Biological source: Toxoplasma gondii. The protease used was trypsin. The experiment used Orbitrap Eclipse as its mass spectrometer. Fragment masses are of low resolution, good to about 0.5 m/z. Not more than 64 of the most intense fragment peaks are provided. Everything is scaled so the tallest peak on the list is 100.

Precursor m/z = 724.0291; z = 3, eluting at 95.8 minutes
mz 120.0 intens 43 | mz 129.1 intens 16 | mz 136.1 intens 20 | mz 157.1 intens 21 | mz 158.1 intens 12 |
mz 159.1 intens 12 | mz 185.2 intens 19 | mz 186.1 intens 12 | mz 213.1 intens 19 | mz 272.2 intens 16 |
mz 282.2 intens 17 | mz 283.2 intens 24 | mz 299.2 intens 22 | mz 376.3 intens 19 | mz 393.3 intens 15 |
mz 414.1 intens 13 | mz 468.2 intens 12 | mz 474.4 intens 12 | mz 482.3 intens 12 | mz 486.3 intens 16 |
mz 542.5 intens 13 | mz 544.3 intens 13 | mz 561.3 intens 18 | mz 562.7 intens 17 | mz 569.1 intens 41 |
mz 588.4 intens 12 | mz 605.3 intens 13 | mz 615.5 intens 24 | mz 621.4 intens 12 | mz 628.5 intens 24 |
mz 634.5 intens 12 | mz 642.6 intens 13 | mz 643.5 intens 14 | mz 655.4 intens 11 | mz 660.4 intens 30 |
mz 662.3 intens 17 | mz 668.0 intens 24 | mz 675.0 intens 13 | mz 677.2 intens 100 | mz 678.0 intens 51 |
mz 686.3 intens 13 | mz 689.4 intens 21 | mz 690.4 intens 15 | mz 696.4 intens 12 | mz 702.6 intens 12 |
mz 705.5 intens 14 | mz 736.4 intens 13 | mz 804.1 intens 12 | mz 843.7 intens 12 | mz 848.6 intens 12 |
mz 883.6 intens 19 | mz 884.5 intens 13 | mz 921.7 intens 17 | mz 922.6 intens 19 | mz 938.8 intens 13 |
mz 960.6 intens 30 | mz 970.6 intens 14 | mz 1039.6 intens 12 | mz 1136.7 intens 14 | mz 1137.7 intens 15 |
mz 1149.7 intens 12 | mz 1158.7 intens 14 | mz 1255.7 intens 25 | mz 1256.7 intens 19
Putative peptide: NALDFVASPPSTSFDEVFVK
Estimated confidence: near certain
Modifications: none
Calculated mass: 2169.0630 Da
Backbone bonds with an ion: 11 of 19
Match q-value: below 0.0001
Protein: Signal recognition particle receptor alpha subunit (TGME49_280610, A0A125YKT3)
Position in protein: 97-116
Order not fixed by the main ion series: N1-L3, D4-F5, A7-S8, S11-T12, E16-V17, F18-K20
Peak assignments:
F immonium	120.0
y1-H2O	129.1
b3	299.2
y3-NH3	376.3
y3	393.3
y4-H2O	474.4
b5-NH3	544.3
b5	561.3
y5	621.4
y11++	628.5
b6	660.4
y12-H2O++	668.0
y12++	677.2
y6	736.4
y7	883.6
y7 13C	884.5
y8	970.6
y10	1158.7
y11	1255.7
y11 13C	1256.7